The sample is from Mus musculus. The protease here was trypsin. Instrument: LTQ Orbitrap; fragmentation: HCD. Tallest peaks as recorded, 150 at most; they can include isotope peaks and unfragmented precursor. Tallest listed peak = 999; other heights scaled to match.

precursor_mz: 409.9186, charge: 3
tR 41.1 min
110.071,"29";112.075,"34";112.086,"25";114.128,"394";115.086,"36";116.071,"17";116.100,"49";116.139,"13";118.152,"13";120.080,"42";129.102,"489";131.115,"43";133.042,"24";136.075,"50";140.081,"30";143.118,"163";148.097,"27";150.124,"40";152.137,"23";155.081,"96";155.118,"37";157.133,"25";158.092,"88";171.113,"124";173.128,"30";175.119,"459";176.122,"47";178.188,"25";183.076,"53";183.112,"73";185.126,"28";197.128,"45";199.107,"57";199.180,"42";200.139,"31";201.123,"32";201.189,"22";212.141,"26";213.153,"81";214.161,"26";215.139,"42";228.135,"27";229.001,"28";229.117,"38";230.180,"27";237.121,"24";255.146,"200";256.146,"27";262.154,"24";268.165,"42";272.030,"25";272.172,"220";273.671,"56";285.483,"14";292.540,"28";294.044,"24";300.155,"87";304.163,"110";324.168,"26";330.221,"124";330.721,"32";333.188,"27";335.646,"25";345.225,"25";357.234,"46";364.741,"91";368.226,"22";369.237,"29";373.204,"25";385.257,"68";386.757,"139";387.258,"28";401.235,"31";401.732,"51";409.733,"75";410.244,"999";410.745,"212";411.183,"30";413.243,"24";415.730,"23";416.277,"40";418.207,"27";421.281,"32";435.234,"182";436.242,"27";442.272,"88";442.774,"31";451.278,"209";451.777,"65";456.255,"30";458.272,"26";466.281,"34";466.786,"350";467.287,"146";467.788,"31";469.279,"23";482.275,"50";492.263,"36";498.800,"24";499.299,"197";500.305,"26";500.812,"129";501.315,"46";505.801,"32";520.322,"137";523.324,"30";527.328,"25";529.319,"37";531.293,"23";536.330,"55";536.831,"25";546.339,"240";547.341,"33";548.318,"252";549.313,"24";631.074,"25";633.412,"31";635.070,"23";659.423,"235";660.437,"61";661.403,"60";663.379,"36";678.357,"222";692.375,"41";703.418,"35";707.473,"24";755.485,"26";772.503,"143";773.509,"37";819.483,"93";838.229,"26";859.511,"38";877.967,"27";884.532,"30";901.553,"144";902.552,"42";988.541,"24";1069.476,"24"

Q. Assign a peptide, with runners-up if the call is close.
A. (+28.03)-QAVELLGK(+28.03)ASR, 90%

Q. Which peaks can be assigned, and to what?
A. a1 (129.102), y1 (175.119), y5 (546.339), y6 (659.423), y8(2+) (451.278), y8 (901.553), y7 (772.503), y7(2+) (386.757), y9(2+) (500.812), y1-NH3 (158.092), y8-H2O(2+) (442.272), int. AVE (300.155), y8(2+)+i (451.777), y5(2+) (273.671), y10(2+) (536.330), y1+i (176.122), y9(2+)+i (501.315), y8+i (902.552), y7+i (773.509), y5+i (547.341), a2 (200.139), y8-H2O(2+)+i (442.774), y8-NH3 (884.532), y7(2+)+i (387.258), y3 (333.188), b2 (228.135), y7-NH3 (755.485), immonium R-NH3 (112.086), b10(2+) (527.328), y10(2+)+i (536.831), int. AVEL (413.243), y2 (262.154)